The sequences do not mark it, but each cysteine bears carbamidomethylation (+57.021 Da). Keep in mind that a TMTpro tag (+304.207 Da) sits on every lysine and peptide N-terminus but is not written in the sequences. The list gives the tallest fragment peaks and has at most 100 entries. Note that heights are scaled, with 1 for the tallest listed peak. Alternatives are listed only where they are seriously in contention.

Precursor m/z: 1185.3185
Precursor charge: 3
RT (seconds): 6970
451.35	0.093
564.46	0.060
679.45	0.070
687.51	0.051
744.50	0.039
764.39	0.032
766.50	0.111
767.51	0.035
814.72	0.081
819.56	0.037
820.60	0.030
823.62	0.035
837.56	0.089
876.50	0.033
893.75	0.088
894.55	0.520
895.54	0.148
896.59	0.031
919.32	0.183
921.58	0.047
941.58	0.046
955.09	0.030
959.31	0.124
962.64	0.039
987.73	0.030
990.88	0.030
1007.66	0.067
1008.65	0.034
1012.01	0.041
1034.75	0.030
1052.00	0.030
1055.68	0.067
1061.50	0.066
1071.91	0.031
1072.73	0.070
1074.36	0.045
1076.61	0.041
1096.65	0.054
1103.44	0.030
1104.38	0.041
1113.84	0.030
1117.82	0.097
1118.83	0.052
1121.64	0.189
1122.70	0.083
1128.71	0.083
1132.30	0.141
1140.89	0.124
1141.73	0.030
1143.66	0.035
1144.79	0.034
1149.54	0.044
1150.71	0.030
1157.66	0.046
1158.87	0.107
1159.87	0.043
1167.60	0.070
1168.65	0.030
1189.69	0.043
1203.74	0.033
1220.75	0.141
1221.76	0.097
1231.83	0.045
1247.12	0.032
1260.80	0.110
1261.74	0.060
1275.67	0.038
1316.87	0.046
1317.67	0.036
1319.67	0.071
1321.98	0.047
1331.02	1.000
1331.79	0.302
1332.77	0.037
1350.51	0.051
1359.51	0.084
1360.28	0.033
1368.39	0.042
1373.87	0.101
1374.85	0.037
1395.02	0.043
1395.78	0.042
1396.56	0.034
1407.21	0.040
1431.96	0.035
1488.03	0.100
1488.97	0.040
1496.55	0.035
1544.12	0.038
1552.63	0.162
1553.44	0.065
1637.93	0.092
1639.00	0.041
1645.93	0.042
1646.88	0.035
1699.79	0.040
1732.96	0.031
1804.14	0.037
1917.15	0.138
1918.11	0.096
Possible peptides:
1. TISENLNLALNSASAIGCTVVNIGASDLK (prob. 99%)
PTMs: only the fixed ones
Formula: C140[13C]14H263N37[15N]4O51S
Precursor error: +0.5 ppm
Intensity explained: 56%
Bonds covered: 18 of 28
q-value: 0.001
Protein: Plastin-1 (PLS1, Q14651)
Fragment annotation: y1 451.35 | y2 564.46 | y3 679.45 | y4 766.50 | y4 M+1 767.51 | y5 837.56 | b15-H2O++ 893.75 | y6 894.55 | y6 M+1 895.54 | y16++ 955.09 | b16++ 959.31 | b6 962.64 | b17++ 987.73 | y7 1007.66 | y7 M+1 1008.65 | b7 1076.61 | y8 1121.64 | y8 M+1 1122.70 | b20-H2O++ 1158.87 | b8 1189.69 | y9-NH3 1203.74 | y9 1220.75 | y9 M+1 1221.76 | b9 1260.80 | b9 M+1 1261.74 | b23++ 1331.02 | b24++ 1359.51 | b10 1373.87 | b10 M+1 1374.85 | b28++ 1552.63 | y13 1637.93 | y13 M+1 1639.00 | b13 1645.93 | b13 M+1 1646.88 | b14 1732.96 | b16 1917.15 | b16 M+1 1918.11

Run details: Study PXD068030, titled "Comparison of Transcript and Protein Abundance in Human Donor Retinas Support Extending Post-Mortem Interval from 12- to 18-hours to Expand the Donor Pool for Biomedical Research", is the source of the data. The origin of the sample is Homo sapiens. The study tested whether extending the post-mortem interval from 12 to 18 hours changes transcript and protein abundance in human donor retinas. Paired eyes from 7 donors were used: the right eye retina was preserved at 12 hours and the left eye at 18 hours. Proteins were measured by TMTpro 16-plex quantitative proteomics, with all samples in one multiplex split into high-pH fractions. Retina punches were lysed in SDS/TEAB by bead beating and sonication, then S-Trap trypsin digested and TMTpro 16-plex labelled. The mixture was split into 20 online high-pH fractions, then run on low-pH 140-min RP LC on an Orbitrap Eclipse with SPS-MS3. Conditions of this sample: material: retina (macular punch inferior to fovea); mixed in multiplex: post-mortem interval 12 h and 18 h, 7 donors; fraction: high pH fraction 40% acetonitrile. The proteins underwent trypsin digestion. Spectra were acquired by CID fragmentation; the instrument was Orbitrap Eclipse. Expect fragment mass errors of up to 0.5 m/z.